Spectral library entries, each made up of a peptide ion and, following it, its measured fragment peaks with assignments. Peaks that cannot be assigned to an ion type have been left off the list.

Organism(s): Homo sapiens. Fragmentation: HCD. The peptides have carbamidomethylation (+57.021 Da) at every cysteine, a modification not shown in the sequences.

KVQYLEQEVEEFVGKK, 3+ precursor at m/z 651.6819
120.081	252	imm F
129.102	696	y1-H2O+
130.086	59	y1-NH3+
136.076	229	imm Y
147.113	228	y1+
186.124	245	int(GK)
201.124	614	int(EV-CO)
229.118	409	int(EV)
240.097	144	int(EQ-H2O)
258.109	172	int(EQ)
332.228	361	y3+
356.229	172	b3+
431.297	243	y4+
468.263	186	y8++
519.291	230	b4+
534.256	110	int(QYLE)
578.367	401	y5+
587.811	124	y10-H2O++
588.305	151	y10-NH3++
632.377	408	b5+
646.006	98	prec-NH3+++
707.411	511	y6+
744.395	64	b6-NH3+
761.419	505	b6+
818.444	192	y7-H2O+
836.450	999	y7+
854.431	107	y14-H2O++
854.932	154	y14-NH3++
889.477	329	b7+
935.522	475	y8+
1001.497	115	b8-NH3+
1018.522	514	b8+
1064.565	334	y9+
1117.592	59	b9+
1192.633	61	y10+
Reliability: 0.99

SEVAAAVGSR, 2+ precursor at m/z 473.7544
102.056	38	imm E
112.088	23	imm R-NH3
115.087	25	int(AA-CO)
127.051	10	int(GS-H2O)
143.082	26	int(AA)
143.119	65	int(VA-CO)
145.061	10	int(GS)
158.093	23	y1-NH3+
171.113	103	int(VA)
175.120	120	y1+
189.088	392	a2+
199.072	10	b2-H2O+
217.083	972	b2+
262.152	10	y2+
288.156	23	a3+
302.146	27	y3-NH3+
313.188	24	int(VAAA)
316.151	166	b3+
319.173	94	y3+
369.178	37	b4-H2O+
387.189	62	b4+
401.215	10	y4-NH3+
418.242	145	y4+
440.215	14	b5-H2O+
458.226	31	b5+
489.280	367	y5+
511.254	10	b6-H2O+
560.317	641	y6+
631.355	999	y7+
730.424	570	y8+
Reliability: 0.99

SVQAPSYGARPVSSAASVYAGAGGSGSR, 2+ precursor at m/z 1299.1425
187.107	70	b2+
200.104	68	int(QA)
315.167	370	b3+
386.203	276	b4+
463.227	63	y5+
503.225	86	y6-NH3+
520.246	134	y6+
591.288	76	y7+
631.275	193	y8-NH3+
648.303	190	y8+
702.316	141	y9-NH3+
719.342	231	y9+
865.375	186	y10-NH3+
882.417	322	y10+
1000.469	61	b10-NH3+
1017.512	473	b10+
1051.490	61	y12-NH3+
1068.499	150	y12+
1098.031	154	y24-NH3++
1098.530	255	y24-NH3++ M+1
1106.539	152	y24++
1133.534	82	y25-NH3++
1139.535	90	y13+
1210.578	64	y14+
1211.575	90	y14+ M+1
1290.118	999	prec-H2O++
1384.647	117	y16+
1580.774	675	y18+
1878.911	69	b19+
1949.949	137	b20+
2078.033	58	b22+
Reliability: 0.99